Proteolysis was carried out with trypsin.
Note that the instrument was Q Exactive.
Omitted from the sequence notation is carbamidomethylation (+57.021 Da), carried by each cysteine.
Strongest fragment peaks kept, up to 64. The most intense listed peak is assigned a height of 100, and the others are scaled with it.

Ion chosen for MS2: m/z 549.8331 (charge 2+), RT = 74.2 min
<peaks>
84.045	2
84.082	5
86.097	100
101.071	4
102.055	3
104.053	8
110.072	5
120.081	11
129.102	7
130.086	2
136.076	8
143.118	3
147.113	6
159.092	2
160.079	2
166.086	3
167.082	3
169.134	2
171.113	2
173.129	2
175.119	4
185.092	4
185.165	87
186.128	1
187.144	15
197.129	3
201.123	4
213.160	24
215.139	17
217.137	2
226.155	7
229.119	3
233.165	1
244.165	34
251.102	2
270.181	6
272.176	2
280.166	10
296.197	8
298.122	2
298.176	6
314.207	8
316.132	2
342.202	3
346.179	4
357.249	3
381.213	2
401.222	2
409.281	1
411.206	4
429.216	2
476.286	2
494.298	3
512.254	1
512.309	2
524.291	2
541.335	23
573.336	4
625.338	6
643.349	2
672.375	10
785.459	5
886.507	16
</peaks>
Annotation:
147.113  y1 +K
244.165  y2 +P
357.249  y3 +I
541.335  y5 +PS
672.375  y6 +M
785.459  y7 +L
886.507  y8 +T
213.160  b2 +VI
314.207  b3 +T
129.102  y1-18
130.086  y1-17
226.155  y2-18
296.197  b3-18
409.281  b4-18
185.165  a2
167.082  int PS-18
173.129  int SI-28
185.092  int PS
187.144  int IT-28
197.129  int IT-18
201.123  int SI
215.139  int IT
280.166  int PSI-18
298.122  int MPS-18
298.176  int PSI
316.132  int MPS
346.179  int TLM
429.216  int LMPS
84.082  imm K-17
86.097  imm L/I
104.053  imm M
Hits: {"VITLMPSIPK": "99%"}
Formula: C51H91N11O13S | Monoisotopic mass: 1097.6519 Da | Error: -0.2 ppm | Explained intensity: 81% | Bonds covered: 7 of 9 | Stretches of unproven order: V1-I2, P6-S7